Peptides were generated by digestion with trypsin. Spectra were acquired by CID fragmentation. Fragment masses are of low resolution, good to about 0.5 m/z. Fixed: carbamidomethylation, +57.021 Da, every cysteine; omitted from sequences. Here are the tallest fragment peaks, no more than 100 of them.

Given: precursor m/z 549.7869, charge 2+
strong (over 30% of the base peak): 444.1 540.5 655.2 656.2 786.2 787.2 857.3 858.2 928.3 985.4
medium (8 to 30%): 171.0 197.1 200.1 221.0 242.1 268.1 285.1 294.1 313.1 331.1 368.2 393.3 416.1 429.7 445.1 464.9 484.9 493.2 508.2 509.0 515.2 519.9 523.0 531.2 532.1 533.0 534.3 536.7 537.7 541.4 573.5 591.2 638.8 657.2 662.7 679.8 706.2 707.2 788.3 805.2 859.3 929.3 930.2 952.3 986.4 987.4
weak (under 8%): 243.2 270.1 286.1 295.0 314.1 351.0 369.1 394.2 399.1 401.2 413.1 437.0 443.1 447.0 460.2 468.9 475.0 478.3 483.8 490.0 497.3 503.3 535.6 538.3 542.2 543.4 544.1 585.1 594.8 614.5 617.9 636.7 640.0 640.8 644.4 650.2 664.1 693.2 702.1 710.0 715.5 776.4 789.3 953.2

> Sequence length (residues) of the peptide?
The peptide is 10 residues long.

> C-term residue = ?
That is lysine (K).

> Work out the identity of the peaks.
* 294.1 = y2 +FK
* 393.3 = y3 +V
* 508.2 = y4 +D
* 655.2 = y5 +F
* 786.2 = y6 +M
* 857.3 = y7 +A
* 928.3 = y8 +A
* 464.9 = y8++
* 985.4 = y9 +G
* 493.2 = y9++
* 171.0 = b2 +IG
* 242.1 = b3 +A
* 313.1 = b4 +A
* 444.1 = b5 +M
* 591.2 = b6 +F
* 706.2 = b7 +D
* 805.2 = b8 +V
* 952.3 = b9 +F
* 285.1 = a4
* 416.1 = a5
* 540.5 = prec-H2O++
* 394.2 = y3 isotope
* 445.1 = b5 isotope
* 656.2 = y5 isotope
* 787.2 = y6 isotope
* 858.2 = y7 isotope
* 929.3 = y8 isotope
* 953.2 = b9 isotope
* 986.4 = y9 isotope

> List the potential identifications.
IGAAMFDVFK [confident, 99%]

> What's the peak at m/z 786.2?
m/z 786.2: y6, the last 6 residues (MFDVFK), charge 1+.